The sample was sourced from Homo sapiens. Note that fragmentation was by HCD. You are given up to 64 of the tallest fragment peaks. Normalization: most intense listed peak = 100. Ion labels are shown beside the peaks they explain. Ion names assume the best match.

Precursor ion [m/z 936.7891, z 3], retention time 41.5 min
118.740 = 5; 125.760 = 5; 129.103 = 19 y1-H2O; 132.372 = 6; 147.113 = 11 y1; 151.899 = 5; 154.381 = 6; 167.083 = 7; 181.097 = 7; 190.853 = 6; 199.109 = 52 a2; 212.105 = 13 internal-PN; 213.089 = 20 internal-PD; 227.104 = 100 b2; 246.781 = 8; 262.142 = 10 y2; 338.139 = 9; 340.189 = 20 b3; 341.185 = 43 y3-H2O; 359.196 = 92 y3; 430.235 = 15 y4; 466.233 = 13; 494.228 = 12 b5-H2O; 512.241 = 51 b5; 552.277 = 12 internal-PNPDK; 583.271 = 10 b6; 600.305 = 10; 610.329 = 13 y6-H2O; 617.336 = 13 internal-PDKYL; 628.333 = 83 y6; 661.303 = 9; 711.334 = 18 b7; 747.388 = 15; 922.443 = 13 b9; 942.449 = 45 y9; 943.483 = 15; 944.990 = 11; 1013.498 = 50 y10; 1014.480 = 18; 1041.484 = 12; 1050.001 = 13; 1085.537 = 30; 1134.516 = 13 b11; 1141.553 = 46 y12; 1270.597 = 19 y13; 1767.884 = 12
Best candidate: PELGDAQPNPDKYLEGAAGQQ(deam)PTAPDK
Confidence: toss-up, 55%
Runners-up: PELGDAQPNPDKYLEGAAGQ(deam)QPTAPDK (toss-up, 45%)
From protein: Sodium-dependent phosphate transport protein 2B (SLC34A2, O95436); Residues: 5-31; Taxon: Homo sapiens